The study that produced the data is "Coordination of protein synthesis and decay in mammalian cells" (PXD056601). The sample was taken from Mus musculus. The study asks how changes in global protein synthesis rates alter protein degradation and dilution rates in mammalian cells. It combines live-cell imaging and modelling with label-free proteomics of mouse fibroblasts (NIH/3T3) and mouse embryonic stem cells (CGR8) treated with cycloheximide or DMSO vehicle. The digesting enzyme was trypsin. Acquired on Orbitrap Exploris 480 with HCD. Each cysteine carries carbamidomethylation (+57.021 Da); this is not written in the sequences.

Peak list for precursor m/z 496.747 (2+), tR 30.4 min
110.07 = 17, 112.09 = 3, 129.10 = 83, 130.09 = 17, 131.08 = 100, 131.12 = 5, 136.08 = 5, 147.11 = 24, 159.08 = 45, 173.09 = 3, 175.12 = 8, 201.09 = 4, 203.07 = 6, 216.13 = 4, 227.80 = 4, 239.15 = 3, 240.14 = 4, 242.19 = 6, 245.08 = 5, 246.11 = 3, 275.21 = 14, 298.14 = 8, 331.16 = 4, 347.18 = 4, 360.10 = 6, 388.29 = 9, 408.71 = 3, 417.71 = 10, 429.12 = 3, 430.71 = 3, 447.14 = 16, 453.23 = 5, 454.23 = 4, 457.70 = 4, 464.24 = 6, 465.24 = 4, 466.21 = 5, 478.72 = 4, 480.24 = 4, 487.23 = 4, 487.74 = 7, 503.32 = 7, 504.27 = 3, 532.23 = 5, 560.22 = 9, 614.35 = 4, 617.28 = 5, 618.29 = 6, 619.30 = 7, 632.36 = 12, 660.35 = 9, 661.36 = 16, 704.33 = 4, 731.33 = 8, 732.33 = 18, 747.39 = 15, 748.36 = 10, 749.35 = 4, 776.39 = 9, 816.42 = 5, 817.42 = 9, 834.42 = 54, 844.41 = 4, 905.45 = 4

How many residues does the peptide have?
Number of residues: 9.

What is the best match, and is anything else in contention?
SASDEDLKK 0.99

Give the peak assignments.
147.11 y1 +K, 275.21 y2 +K, 388.29 y3 +L, 503.32 y4 +D, 632.36 y5 +E, 747.39 y6 +D, 834.42 y7 +S, 417.71 y7++, 905.45 y8 +A, 453.23 y8++, 159.08 b2 +SA, 246.11 b3 +S, 129.10 y1-H2O, 130.09 y1-NH3, 614.35 y5-H2O, 816.42 y7-H2O, 408.71 y7-H2O++, 131.08 a2, 487.74 precursor-H2O++, 203.07 int. SD, 242.19 int. LK, 245.08 int. DE, 360.10 int. DED, 447.14 int. SDED

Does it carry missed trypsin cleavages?
Yes; the enzyme missed 1, after K8.

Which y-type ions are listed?
y1, y2, y3, y4, y5, y6, y7 and y8.

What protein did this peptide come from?
DnaJ homolog subfamily B member 12 (Dnajb12, Q9QYI4), residues 121 to 129.